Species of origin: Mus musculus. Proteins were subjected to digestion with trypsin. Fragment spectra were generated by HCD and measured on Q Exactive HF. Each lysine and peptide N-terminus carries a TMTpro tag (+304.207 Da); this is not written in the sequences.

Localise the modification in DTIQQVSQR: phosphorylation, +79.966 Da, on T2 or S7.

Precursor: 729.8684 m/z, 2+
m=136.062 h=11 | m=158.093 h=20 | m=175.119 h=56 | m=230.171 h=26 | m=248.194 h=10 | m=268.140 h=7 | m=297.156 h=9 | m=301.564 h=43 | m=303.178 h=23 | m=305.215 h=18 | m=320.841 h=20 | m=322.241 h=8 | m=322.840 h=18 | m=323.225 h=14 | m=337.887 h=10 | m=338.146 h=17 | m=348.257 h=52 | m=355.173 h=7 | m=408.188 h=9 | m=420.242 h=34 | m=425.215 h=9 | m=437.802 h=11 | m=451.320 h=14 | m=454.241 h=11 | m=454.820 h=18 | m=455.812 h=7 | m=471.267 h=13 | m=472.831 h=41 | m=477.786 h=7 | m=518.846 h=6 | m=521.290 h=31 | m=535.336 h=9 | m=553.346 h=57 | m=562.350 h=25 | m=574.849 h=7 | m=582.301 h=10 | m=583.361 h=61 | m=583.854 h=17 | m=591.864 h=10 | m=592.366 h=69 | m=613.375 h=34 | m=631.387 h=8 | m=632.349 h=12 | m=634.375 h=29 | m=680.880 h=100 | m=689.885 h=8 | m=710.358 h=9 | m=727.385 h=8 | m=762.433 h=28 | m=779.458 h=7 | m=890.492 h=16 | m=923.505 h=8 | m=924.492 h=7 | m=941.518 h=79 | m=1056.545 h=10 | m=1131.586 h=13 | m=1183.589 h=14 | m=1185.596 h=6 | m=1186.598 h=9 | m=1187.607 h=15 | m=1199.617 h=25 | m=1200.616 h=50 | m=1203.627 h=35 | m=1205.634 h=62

There is a fit between b2 at 521.290, b3 at 634.375 and b4 at 762.433 and S7, and none between b2 at 521.290, b3 at 634.375 and b4 at 762.433 and T2. S7 is the site: DTIQQVS(ph)QR.

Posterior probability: 0.99
Fragment ions: 680.88 -> prec-H3PO4^2+, 941.52 -> y8-H3PO4, 175.12 -> y1, 420.24 -> b1, 521.29 -> b2, 634.38 -> b3, 762.43 -> b4, 303.18 -> y2, 158.09 -> y1-NH3, 305.22 -> whole tag, 890.49 -> b5, 471.27 -> y4-H3PO4, 727.39 -> y6-H3PO4